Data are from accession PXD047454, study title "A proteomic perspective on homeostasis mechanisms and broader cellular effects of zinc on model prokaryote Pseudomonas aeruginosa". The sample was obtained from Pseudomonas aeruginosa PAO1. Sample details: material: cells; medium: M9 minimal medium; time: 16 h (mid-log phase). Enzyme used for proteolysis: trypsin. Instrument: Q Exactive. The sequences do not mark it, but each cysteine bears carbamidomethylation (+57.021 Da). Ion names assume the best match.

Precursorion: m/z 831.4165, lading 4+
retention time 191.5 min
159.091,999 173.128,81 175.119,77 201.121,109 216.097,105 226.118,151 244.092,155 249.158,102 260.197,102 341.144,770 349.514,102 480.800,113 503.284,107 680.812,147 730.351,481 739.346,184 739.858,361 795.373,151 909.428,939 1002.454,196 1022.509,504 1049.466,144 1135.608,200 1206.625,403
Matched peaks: 260.197 y2, 503.284 y5, 795.373 y7, 909.428 y8, 1022.509 y9, 1135.608 y10, 1206.625 y11, 739.346 b14++, 1002.454 b18++, 680.812 b13-H2O++, 730.351 b14-H2O++, 216.097 internal QD-CO, 226.118 internal PQ, 244.092 internal QD, 341.144 internal PQD, 159.091 W immonium
Best match: IPDTHLVM(ox)HGSSSVPQDWLAIINEYGGEIK
Confidence in the match: 0.90
Mods: oxidation on M8
Precursor mass error: +0.9 ppm
Source protein: Fructose-bisphosphate aldolase (fba, Q9I5Y1)
Protein positions: 224-253
Organism: Pseudomonas aeruginosa
Neutral mass: 3321.637 Da
Residues whose order the peaks leave open: I1-V14, P15-W18, E24-Y25, G26-E28, I29-K30